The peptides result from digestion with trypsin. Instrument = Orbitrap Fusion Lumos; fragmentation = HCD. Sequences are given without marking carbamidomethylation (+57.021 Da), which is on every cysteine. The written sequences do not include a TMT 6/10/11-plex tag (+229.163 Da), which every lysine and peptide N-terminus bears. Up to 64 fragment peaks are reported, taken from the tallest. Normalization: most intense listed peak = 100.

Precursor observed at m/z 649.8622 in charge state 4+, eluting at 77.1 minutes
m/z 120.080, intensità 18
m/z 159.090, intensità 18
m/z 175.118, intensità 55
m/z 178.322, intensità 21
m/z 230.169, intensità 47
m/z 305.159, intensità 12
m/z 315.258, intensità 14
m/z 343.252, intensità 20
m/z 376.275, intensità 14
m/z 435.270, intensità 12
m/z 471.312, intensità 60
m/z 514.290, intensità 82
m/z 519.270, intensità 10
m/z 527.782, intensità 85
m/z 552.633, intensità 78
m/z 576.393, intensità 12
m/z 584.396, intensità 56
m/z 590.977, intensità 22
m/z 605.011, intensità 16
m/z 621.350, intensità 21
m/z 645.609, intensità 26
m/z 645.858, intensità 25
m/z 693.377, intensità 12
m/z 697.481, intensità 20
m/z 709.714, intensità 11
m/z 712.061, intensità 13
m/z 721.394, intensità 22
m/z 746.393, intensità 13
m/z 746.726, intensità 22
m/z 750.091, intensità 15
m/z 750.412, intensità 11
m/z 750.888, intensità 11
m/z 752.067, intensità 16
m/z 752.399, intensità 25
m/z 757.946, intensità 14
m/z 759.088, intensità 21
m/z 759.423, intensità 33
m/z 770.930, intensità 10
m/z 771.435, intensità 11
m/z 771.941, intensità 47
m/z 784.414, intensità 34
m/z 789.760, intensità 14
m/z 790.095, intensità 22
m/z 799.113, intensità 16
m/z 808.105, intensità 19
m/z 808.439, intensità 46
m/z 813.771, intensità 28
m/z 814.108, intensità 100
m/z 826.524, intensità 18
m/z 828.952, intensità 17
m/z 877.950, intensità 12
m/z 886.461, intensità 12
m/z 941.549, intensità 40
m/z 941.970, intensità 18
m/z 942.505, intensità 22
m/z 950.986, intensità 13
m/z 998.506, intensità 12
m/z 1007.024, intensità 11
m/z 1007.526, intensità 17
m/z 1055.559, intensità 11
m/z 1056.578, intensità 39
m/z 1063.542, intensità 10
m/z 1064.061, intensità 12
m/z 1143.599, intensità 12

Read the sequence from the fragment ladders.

The uncharged mass of the precursor at m/z 649.8622 (4+) is 2595.420 Da.

We read the y series from the C-terminus, starting from water plus a proton (19.018):
y1 175.118: +156.100 = R
y3 435.270: +260.152 = maybe F + L/I; order not shown
y4 621.350: +186.080 = W
y5 784.414: +163.064 = Y
Difference between MH+ and the last y ion: 1812.01 = a gap of unknown composition

b series, N-terminal end first, starting from the mass of a proton (1.007):
b1 343.252: +342.245 = L/I with the terminal +229.16
b2 471.312: +128.060 = Q
b3 584.396: +113.084 = L/I
b4 697.481: +113.085 = L/I
b5 826.524: +129.043 = E
b6 941.549: +115.025 = D
b7 1056.578: +115.029 = D

Between the cleavages of b 1056.578 and y 784.414, by the precursor mass: 756.44 = a gap of unknown composition

Result: LQLLEDD<756.44>YW<260.152>R, incomplete where a mass is shown. L = Leu or Ile.

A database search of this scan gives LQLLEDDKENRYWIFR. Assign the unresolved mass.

K(+229.16)ENR accounts for the 756.44 gap (calc. 756.445).
IF accounts for the 260.152 gap (calc. 260.152).
The peptide's calculated mass is 2595.422 Da.

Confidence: 0.99
Peaks accounted for:
120.080 → F immonium
159.090 → W immonium
175.118 → y1
230.169 → tag ion
305.159 → y2-NH3
315.258 → a1
343.252 → b1
435.270 → y3
471.312 → b2
514.290 → y9+++
519.270 → y7-NH3++
527.782 → y7++
552.633 → y10+++
584.396 → b3
590.977 → y11+++
605.011 → b11+++
621.350 → y4
645.609 → precursor-NH3++++
645.858 → precursor-NH3++++ isotope
697.481 → b4
721.394 → b13+++
752.067 → y15+++
752.399 → y15+++ isotope
759.088 → b14+++
759.423 → b14+++ isotope
770.930 → y9++
771.435 → y9++ isotope
771.941 → b9++
784.414 → y5
808.105 → b15+++
808.439 → b15+++ isotope
826.524 → b5
941.549 → b6
941.970 → y12-NH3++
998.506 → y13-NH3++
1007.024 → y13++
1007.526 → y13++ isotope
1056.578 → b7